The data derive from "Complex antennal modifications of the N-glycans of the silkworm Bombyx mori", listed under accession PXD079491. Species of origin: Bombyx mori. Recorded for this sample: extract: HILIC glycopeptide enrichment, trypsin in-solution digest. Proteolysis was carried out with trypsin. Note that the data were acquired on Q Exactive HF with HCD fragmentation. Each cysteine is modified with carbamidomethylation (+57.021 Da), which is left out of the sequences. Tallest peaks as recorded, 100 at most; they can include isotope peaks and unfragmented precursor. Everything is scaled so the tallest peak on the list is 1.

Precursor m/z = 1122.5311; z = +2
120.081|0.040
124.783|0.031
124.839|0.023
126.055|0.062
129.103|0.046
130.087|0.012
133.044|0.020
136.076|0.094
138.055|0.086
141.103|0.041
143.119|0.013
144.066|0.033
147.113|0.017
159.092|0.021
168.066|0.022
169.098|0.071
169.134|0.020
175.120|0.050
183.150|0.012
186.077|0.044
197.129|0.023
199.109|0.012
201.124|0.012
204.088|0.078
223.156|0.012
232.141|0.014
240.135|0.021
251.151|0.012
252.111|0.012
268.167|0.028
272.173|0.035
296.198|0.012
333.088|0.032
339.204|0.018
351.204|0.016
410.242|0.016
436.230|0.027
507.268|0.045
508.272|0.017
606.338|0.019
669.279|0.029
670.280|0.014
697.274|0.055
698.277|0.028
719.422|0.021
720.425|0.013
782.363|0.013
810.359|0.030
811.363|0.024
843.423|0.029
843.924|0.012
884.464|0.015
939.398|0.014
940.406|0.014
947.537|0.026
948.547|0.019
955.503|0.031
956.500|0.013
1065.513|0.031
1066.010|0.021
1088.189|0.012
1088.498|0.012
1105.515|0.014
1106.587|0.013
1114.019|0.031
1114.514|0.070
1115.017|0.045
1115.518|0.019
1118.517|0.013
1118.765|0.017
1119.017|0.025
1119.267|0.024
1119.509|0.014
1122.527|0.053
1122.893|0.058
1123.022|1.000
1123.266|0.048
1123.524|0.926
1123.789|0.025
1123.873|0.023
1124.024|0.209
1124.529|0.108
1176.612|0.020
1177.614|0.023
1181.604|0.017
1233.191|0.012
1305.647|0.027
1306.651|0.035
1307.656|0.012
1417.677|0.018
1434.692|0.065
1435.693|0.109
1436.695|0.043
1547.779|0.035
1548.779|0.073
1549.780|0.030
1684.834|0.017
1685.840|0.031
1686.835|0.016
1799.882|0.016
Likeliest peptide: DGCLNHIEENDEVLVAGFGR
Match probability: 99%
Mods: only the fixed ones
Theoretical neutral mass: 2243.0277 Da
Mass error: +8.9 ppm
Cleavages seen: 13 of 19
Measured neutral mass: 2243.048 Da
Residues the ladder does not order: D1-C3, L4-N5, N10-D11, E12-V13, G17-F18
Fragment annotation:
1435.693: y_13 M+1
1114.514: precursor-NH3++ M+1
1434.692: y_13
697.274: b_6
1122.527: precursor++
175.120: y_1
507.268: y_5
1115.017: precursor-NH3++ M+2
1436.695: y_13 M+2
120.081: immonium F
1306.651: y_12 M+1
1547.779: y_14
333.088: b_3
1685.840: y_15 M+1
1114.019: precursor-NH3++
810.359: b_7
669.279: a_6
698.277: b_6 M+1
1305.647: y_12
436.230: y_4
947.537: y_9
811.363: b_7 M+1
1177.614: y_11 M+1
719.422: y_7
1176.612: y_11
133.044: immonium C(cam)
606.338: y_6
1115.518: precursor-NH3++ M+3
948.547: y_9 M+1
1417.677: y_13-NH3
508.272: y_5 M+1
1684.834: y_15
1686.835: y_15 M+2
670.280: a_6 M+1
939.398: b_8
940.406: b_8 M+1
232.141: y_2
782.363: a_7
720.425: y_7 M+1
1307.656: y_12 M+2